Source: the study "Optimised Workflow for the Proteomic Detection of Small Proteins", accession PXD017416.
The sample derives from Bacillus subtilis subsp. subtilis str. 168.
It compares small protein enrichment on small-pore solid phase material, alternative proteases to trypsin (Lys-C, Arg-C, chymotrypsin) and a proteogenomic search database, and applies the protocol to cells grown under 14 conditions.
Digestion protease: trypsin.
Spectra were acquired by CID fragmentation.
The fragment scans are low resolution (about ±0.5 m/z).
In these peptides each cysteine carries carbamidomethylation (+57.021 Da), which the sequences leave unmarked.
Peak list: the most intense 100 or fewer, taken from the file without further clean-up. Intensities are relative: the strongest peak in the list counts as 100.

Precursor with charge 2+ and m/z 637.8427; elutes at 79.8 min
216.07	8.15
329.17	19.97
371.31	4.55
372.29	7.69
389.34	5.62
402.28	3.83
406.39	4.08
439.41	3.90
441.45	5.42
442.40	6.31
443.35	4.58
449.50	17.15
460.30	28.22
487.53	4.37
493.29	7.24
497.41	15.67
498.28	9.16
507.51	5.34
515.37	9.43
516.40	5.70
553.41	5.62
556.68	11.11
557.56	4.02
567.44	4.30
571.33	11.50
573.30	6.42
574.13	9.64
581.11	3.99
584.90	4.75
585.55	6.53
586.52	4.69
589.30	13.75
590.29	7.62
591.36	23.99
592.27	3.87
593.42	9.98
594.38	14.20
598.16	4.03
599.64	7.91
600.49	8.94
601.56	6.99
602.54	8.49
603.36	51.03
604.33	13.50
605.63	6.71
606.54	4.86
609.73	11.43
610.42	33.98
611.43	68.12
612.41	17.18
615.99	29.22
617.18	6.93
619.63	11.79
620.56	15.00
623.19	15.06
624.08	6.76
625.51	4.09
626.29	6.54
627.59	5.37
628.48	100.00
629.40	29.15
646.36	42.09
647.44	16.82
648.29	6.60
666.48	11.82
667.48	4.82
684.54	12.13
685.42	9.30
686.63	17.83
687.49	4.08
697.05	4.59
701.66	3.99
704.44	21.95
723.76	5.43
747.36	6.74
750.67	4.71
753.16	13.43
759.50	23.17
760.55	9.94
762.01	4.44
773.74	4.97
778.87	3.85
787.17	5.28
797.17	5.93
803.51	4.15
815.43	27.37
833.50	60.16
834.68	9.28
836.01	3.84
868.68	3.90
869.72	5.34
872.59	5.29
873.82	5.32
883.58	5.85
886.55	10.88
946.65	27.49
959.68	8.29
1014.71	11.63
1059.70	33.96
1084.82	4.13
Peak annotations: 216.07 [b2] | 329.17 [b3] | 371.31 [y3-18] | 372.29 [y3-17] | 389.34 [y3] | 460.30 [y4] | 553.41 [b5-18] | 571.33 [b5] | 573.30 [y5-18] | 591.36 [y5] | 592.27 [y5 13C] | 594.38 [y10(2+)] | 628.48 [prec-18(2+)] | 666.48 [b6-18] | 684.54 [b6] | 704.44 [y6] | 815.43 [b7 or y7-18] | 833.50 [y7] | 834.68 [y7 13C] | 886.55 [b8] | 946.65 [y8] | 1014.71 [b9] | 1059.70 [y9]
Top candidate: SQLIELMAQNK
Reliability: 99%
Modifications: none | Matched intensity: 37% | Bond coverage: 9 of 10 | Protein match: Melibiose/raffinose/stachyose-binding protein MelE (melE, O34335) | Protein positions: 252-262 | Species: Bacillus subtilis | Residues whose order the peaks leave open: N10-K11